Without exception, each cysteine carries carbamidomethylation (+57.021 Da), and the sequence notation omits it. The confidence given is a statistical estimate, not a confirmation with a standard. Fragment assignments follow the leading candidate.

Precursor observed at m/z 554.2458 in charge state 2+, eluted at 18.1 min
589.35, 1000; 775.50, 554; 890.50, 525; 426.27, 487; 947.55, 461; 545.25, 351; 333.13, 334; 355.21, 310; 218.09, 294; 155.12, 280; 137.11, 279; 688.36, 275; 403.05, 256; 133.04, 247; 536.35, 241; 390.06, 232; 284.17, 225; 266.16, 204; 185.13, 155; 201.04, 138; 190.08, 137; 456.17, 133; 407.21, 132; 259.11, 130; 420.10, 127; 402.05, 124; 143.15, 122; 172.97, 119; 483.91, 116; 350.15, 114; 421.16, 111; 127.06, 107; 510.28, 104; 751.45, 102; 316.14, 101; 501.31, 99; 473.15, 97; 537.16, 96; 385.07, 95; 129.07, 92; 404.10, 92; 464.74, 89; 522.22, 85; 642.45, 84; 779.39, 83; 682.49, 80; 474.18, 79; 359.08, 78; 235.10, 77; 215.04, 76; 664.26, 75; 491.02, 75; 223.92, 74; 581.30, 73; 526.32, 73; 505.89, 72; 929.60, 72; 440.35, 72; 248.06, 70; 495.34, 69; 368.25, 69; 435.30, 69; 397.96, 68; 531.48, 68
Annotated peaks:
133.04,a1
137.11,y1-H2O
155.12,y1
190.08,a2
218.09,b2
266.16,y2-H2O
284.17,y2
333.13,b3
355.21,y3
402.05,b4-H2O
420.10,b4
426.27,y4
545.25,p-H2O^2
589.35,y5
664.26,b6-H2O
688.36,y6
775.50,y7
890.50,y8
929.60,y9-H2O
947.55,y9
Candidate: CGDSVYAAEK[Label:13C(6)15N(2)] (prob. 99%)
Mods: a heavy SILAC label on K10
Molecular formula: C39[13C]6H70N10[15N]2O18S
Calculated mass: 1106.4794 Da
Precursor error: -2.1 ppm
Share of listed intensity explained: 58%
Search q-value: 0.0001
Species: Homo sapiens
Observed mass: 1106.477 Da

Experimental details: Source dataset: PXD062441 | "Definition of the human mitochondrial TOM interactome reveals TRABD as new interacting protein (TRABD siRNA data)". Source species: Homo sapiens. The sample: strain: HEK293 Flp-In T-REx; material: whole cell lysate; medium: SILAC DMEM high glucose with 10% dialyzed FBS; time: 72 h after siRNA transfection; silac mix: TRABD siRNA versus non-targeting siRNA. Protein digestion was performed with trypsin. The mass spectrometer used was Orbitrap Ascend, with HCD as the fragmentation method. Fragments were measured at unit resolution, so match them within 0.5 m/z.